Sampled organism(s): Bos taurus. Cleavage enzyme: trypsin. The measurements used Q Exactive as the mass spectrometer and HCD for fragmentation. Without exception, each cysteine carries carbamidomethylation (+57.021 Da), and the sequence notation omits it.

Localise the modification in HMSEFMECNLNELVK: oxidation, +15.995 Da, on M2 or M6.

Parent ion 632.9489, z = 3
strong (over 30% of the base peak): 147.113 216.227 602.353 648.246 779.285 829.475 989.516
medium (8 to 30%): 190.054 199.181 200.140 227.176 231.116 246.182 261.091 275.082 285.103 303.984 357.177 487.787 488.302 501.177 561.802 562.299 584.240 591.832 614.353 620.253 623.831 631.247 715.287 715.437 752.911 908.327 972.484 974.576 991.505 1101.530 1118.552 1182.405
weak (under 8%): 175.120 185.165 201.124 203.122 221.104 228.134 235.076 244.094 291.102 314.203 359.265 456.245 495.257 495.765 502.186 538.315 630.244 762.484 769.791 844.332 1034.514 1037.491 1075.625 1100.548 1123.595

It is M2, and not M6, that fits b2 at 285.103 and b4 at 501.177. The modification resides on M2; written in full, HM[+15.9949]SEFMECNLNELVK.

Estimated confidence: firm
Marked peaks:
147.113	y1
200.140	int. NL-CO
221.104	b2-CH4SO
228.134	int. NL
235.076	int. M[+15.9949]S
244.094	int. NE
246.182	y2
261.091	int. ME
275.082	int. CN
285.103	b2
357.177	int. LNE
359.265	y3
456.245	int. NELV
488.302	y4
495.257	y8²⁺
501.177	b4
602.353	y5
620.253	a5
648.246	b5
715.287	b6-CH4SO
715.437	y6
769.791	b12²⁺
779.285	b6
829.475	y7
844.332	b7-CH4SO
908.327	b7
972.484	y8-NH3
989.516	y8
1100.548	y9-H2O
1101.530	y9-NH3
1118.552	y9
1182.405	b9